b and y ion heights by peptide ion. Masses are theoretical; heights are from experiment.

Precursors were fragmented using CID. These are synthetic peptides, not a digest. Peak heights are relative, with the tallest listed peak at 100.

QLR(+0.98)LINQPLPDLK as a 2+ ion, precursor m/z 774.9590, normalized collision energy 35
#1 242.150 3 b2
#2 260.197 17 y2
#3 375.224 2 y3
#4 399.235 8 b3
#5 472.277 100 y4
#6 512.319 6 b4
#7 575.845 2 y10++
#8 585.361 3 y5
#9 625.403 9 b5
#10 645.364 1 b11++
#11 654.388 18 y11++
#12 682.413 85 y6
#13 710.930 3 y12++
#14 739.446 8 b6
#15 810.472 11 y7
#16 867.505 13 b7
#17 924.515 90 y8
#18 964.557 1 b8
#19 1037.599 43 y9
#20 1077.641 32 b9
#21 1150.683 39 y10
#22 1289.721 10 b11
#23 1307.768 8 y11
#24 1402.805 6 b12

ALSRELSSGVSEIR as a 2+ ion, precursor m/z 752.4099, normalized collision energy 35
#1 272.160 2 b3
#2 288.203 28 y2
#3 417.246 28 y3
#4 417.719 4 y8++
#5 428.262 3 b4
#6 451.241 4 b9++
#7 474.261 3 y9++
#8 500.775 2 b10++
#9 504.278 86 y4
#10 538.783 5 y10++
#11 544.291 2 b11++
#12 557.304 9 b5
#13 603.346 18 y5
#14 608.812 13 b12++
#15 616.833 14 y11++
#16 660.367 98 y6
#17 665.354 5 b13++
#18 670.388 26 b6
#19 716.891 29 y13++
#20 747.400 24 y7
#21 757.420 1 b7
#22 834.432 100 y8
#23 844.452 13 b8
#24 901.474 7 b9
#25 947.516 53 y9
#26 1000.542 34 b10
#27 1076.558 25 y10
#28 1087.574 16 b11
#29 1216.617 16 b12
#30 1232.659 5 y11
#31 1319.691 4 y12
#32 1329.701 16 b13

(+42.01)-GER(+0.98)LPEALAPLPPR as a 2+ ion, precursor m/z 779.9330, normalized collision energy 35
#1 229.082 4 b2
#2 369.224 67 y3
#3 386.167 17 b3
#4 417.763 1 y8++
#5 482.309 10 y4
#6 499.251 38 b4
#7 530.811 3 y10++
#8 579.361 67 y5
#9 587.353 3 y11++
#10 596.304 2 b5
#11 644.351 6 b12++
#12 650.398 79 y6
#13 665.896 4 y12++
#14 692.877 2 b13++
#15 725.346 4 b6
#16 730.417 6 y13++
#17 763.482 15 y7
#18 796.384 13 b7
#19 834.520 8 y8
#20 909.468 74 b8
#21 963.562 3 y9
#22 980.505 90 b9
#23 1060.615 100 y10
#24 1077.557 1 b10
#25 1173.699 11 y11
#26 1190.642 36 b11
#27 1287.694 1 b12